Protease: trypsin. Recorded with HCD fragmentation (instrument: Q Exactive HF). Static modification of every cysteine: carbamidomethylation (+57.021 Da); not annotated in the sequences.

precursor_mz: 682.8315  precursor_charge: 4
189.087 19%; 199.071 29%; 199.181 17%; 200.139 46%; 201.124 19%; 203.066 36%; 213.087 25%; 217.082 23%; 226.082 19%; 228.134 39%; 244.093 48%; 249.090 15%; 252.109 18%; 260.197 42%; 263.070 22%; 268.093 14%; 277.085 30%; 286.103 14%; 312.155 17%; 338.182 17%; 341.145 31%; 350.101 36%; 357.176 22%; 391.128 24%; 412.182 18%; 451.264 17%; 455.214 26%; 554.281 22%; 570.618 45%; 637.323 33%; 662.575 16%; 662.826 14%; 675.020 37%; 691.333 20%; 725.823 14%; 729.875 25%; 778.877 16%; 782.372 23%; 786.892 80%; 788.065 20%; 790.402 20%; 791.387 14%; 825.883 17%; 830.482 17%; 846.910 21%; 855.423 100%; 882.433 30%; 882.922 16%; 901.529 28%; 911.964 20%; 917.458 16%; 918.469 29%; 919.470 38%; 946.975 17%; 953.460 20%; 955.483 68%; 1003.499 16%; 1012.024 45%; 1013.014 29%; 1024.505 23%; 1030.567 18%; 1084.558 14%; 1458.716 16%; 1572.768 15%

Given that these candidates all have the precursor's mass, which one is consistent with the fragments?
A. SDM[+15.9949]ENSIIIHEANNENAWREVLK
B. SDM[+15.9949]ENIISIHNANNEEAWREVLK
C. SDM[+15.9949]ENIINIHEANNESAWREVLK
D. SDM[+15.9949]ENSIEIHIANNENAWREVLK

Option B: SDM[+15.9949]ENIISIHNANNEEAWREVLK. Compare the matched b and y ions: 11 for A, 18 for B, 10 for C and 6 for D.

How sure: 0.99
Fragment annotation:
internal-NI-CO	200.139
internal-IS	201.124
b2	203.066
internal-EN-H2O	226.082
internal-NI	228.134
internal-EN	244.093
internal-M[+15.9949]E-CO	249.090
internal-HN	252.109
y2	260.197
internal-DM[+15.9949]	263.070
internal-M[+15.9949]E	277.085
b3-CH4SO	286.103
internal-SIH	338.182
b3	350.101
internal-ENI	357.176
internal-M[+15.9949]EN	391.128
y7^2	451.264
y14^3	570.618
y10^2	637.323
y17^3	675.020
y12^2	729.875
y13^2	786.892
y6	830.482
y14-NH3^2	846.910
y14^2	855.423
y7	901.529
y15^2	911.964
y16-NH3^2	946.975
y16^2	955.483
y17-NH3^2	1003.499
y17^2	1012.024
y8	1030.567
y12	1458.716
y13	1572.768